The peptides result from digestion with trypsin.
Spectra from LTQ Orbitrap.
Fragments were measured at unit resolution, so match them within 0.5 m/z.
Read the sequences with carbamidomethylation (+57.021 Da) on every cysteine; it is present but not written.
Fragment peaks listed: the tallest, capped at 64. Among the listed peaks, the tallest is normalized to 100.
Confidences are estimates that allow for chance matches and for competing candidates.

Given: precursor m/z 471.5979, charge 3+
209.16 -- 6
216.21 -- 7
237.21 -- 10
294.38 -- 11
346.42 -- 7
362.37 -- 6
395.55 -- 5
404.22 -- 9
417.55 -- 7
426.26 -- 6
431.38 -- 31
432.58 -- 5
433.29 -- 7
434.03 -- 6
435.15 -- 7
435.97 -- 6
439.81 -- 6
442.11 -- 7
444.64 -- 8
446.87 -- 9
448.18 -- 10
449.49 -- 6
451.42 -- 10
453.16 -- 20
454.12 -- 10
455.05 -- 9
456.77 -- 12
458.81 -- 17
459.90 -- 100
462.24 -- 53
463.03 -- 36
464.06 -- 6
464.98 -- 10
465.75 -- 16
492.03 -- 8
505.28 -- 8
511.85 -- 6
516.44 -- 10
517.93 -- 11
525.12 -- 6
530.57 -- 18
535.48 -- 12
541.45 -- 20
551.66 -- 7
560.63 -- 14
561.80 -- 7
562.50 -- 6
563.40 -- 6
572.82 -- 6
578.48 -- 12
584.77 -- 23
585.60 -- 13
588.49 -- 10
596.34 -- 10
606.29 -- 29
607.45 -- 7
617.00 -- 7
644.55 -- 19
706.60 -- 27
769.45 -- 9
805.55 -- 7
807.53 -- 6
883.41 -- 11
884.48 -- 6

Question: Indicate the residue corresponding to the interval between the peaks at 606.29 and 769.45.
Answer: The spacing of 163.16 matches tyrosine (Y), whose residue mass is 163.06.

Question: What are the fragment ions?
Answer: 294.38 = y2, 404.22 = y6++, 431.38 = y3, 432.58 = y3 isotope, 448.18 = b4, 465.75 = p-H2O+++, 492.03 = b9++, 505.28 = b5, 530.57 = y4, 560.63 = b10++, 588.49 = y10-H2O++ or b6-H2O, 606.29 = b6, 607.45 = b6 isotope, 644.55 = y5, 769.45 = b7, 807.53 = y6, 883.41 = b8, 884.48 = b8 isotope

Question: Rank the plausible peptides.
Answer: {"R[+6.0201]GEVGTYNVHLR[+6.0201]": "very strong"}

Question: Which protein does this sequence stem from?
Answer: Integrin beta-4 (Itgb4, A2A863), residues 403 to 414.

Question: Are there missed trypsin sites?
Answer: No missed sites.

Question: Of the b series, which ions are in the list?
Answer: b4, b5, b6, b7, b8, b9 and b10.